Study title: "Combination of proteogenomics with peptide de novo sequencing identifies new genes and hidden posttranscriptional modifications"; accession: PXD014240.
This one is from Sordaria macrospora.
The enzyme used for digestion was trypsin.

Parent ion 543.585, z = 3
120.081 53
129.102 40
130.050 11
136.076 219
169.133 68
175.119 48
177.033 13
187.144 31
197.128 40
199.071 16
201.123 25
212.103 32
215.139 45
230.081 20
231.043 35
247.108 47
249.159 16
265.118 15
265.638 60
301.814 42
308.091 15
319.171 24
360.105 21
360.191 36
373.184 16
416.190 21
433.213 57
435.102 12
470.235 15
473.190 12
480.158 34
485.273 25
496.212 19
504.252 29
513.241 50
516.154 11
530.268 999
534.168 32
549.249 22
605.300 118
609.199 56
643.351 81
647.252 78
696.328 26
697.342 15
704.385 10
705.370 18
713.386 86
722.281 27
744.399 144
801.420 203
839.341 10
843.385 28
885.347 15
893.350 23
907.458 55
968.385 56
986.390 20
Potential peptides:
  C(+305.07)TVLYTIPNSGR 0.85
  anything else 0.15
Chemical formula: C67H109N19O24S2
Bonds covered: 8 of 11
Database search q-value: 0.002
Source protein: Probable endonuclease LCL3 (SMACR_05033, A0A8S9A2R0)
Protein positions: 68-79
Organism: Sordaria macrospora
Measured neutral mass: 1627.733 Da
Stretches of unproven order: C1-V3, S10-G11
Assigned peaks: 175.119 (y1 +R), 319.171 (y3 +SG), 433.213 (y4 +N), 530.268 (y5 +P), 265.638 (y5^2), 643.351 (y6 +I), 744.399 (y7 +T), 907.458 (y8 +Y), 609.199 (b3 +C(+305.07)TV), 722.281 (b4 +L), 885.347 (b5 +Y), 986.390 (b6 +T), 416.190 (y4-NH3), 513.241 (y5-NH3), 968.385 (b6-H2O), 187.144 (int. TI-CO), 197.128 (int. TI-H2O), 201.123 (int. TV), 212.103 (int. PN), 215.139 (int. TI), 247.108 (int. YT-H2O), 265.118 (int. YT), 136.076 (imm(Y))